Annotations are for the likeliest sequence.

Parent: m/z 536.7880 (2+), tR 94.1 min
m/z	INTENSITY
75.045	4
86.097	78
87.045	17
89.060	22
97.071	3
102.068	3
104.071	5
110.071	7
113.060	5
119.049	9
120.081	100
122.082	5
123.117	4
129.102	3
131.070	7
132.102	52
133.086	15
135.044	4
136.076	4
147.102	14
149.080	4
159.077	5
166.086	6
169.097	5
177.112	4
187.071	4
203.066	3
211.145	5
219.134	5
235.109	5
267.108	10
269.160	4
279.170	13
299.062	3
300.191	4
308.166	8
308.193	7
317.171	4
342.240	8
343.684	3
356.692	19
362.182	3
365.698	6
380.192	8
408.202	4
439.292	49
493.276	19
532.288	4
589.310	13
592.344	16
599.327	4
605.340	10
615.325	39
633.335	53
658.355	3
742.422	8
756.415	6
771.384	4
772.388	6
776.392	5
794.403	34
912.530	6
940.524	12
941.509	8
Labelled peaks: 132.102 y_1 +L | 279.170 y_2 +F | 267.108 b_2 +HE | 380.192 b_3 +I | 493.276 b_4 +L | 592.344 b_5 +V | 794.403 b_7 +SD | 362.182 b_3-H2O | 776.392 b_7-H2O | 203.066 internal-SD | 300.191 internal-LVS | 86.097 imm L/I | 110.071 imm H | 120.081 imm F
Peptide call: HEILVSDFL
Confidence: 0.99
Other candidates: none
PTMs: none | Chemical formula: C50H77N11O15 | Intensity explained: 43% | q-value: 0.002 | Source protein: Centrosomal protein POC5 (POC5, Q8NA72) | Taxon: Homo sapiens | Measured neutral mass: 1071.561 Da | Residues whose order the peaks leave open: H1-E2, S6-D7

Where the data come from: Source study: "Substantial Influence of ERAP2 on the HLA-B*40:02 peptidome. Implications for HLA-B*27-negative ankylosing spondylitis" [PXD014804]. The sample under study is from Homo sapiens. Experimental condition: strain: HMy2.C1R transfected with HLA-B*40:02; material: B lymphoblastoid cells; extract: HLA class I-bound peptides (W6/32 immunoaffinity, acid elution). No protease digestion was performed before the peptides were measured. Spectra were recorded on Q Exactive using HCD fragmentation.